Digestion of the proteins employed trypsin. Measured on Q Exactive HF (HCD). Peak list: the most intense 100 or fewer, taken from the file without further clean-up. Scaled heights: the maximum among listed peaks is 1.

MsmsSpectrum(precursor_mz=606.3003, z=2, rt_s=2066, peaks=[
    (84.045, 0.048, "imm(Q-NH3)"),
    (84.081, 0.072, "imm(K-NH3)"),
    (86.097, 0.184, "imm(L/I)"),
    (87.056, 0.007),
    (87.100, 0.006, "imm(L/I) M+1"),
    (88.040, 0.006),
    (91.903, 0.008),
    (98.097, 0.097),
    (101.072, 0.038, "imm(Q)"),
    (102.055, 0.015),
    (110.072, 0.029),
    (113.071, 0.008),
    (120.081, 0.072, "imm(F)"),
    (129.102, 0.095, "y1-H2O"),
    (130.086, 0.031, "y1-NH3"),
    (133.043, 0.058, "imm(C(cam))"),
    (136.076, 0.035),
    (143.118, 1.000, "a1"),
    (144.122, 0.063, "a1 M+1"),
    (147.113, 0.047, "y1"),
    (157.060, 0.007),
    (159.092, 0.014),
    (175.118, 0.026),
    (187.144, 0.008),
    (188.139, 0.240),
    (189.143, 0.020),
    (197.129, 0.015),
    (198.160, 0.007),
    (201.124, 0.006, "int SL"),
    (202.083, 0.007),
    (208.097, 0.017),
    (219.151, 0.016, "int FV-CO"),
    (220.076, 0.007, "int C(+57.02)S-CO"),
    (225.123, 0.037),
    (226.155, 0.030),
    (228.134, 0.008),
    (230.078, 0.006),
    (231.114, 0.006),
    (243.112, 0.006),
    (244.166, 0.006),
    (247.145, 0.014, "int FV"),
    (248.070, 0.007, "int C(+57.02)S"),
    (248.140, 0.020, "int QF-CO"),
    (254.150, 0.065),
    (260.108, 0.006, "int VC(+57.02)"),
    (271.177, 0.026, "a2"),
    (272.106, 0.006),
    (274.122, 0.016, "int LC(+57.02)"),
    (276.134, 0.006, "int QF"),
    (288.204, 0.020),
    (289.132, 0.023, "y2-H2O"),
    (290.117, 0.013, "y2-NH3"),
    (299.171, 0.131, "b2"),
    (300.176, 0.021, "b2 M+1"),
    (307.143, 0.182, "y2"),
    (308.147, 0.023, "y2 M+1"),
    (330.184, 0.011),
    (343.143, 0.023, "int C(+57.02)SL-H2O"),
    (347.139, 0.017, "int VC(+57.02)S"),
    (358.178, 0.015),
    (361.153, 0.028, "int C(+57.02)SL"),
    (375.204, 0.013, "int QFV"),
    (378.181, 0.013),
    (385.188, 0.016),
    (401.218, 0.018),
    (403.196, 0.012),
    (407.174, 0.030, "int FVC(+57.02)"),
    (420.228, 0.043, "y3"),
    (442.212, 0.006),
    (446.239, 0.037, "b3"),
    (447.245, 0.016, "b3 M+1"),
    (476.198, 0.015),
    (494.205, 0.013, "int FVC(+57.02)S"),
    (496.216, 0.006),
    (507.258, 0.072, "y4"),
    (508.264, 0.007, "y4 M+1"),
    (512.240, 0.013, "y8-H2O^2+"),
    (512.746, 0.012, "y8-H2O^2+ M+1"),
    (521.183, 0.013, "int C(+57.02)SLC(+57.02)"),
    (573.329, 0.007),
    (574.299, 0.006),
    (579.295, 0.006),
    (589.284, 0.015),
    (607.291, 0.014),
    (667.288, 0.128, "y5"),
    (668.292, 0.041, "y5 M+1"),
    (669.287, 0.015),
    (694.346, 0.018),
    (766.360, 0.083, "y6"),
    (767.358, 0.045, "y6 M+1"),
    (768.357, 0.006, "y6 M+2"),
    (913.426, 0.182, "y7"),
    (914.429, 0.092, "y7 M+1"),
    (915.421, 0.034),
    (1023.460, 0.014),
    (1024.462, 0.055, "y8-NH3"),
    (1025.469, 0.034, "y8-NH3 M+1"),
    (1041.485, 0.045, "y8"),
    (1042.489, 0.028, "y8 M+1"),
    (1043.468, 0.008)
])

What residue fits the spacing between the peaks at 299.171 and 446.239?
The spacing of 147.068 matches phenylalanine (F), whose residue mass is 147.068.

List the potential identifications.
(+57.02)-IQFVC(+57.02)SLC(+57.02)K, very likely, 85%; anything else, long shot, 15%

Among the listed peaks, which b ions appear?
b2 and b3.

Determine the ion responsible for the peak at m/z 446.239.
m/z 446.239, ion b3, the first 3 residues (IQF), charge 1+.

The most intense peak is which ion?
The annotation at m/z 143.118 is a1, which stands for the first residue (I), charge 1+, minus CO.